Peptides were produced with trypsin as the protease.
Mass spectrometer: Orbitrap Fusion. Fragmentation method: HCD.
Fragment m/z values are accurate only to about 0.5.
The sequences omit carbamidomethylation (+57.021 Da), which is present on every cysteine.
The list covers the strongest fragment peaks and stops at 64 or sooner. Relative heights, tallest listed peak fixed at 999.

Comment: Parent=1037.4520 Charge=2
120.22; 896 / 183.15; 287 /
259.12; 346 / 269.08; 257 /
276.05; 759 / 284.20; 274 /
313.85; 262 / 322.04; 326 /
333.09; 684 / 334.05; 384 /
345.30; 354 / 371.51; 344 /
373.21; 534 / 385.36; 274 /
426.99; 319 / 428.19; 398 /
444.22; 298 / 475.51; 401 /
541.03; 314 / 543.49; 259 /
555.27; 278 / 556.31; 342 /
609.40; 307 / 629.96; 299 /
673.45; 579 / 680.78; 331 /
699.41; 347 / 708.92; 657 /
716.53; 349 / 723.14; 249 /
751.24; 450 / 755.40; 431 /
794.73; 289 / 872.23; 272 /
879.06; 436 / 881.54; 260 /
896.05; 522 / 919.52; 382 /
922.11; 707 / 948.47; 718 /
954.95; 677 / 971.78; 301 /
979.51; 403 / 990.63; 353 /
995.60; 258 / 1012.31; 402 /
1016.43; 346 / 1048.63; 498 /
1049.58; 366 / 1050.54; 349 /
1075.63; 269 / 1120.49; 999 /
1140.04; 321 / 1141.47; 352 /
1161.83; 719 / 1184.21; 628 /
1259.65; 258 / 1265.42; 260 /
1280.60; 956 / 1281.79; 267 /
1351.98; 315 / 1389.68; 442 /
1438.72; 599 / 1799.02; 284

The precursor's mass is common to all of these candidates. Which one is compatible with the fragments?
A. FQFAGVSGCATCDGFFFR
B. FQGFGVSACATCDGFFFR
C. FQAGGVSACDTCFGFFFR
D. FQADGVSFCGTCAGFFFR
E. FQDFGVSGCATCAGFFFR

(B)
Compare the matched b and y ions: 9 for A, 13 for B, 4 for C, 5 for D and 4 for E.

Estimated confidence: 0.99
Fragment ions: 259.12 b2-NH3 | 276.05 b2 | 322.04 y2 | 333.09 b3 | 673.45 y5 | 723.14 b7 | 794.73 b8 | 948.47 y7 | 1120.49 y9 | 1280.60 y10 | 1281.79 y10 M+1 | 1438.72 y12 | 1799.02 y16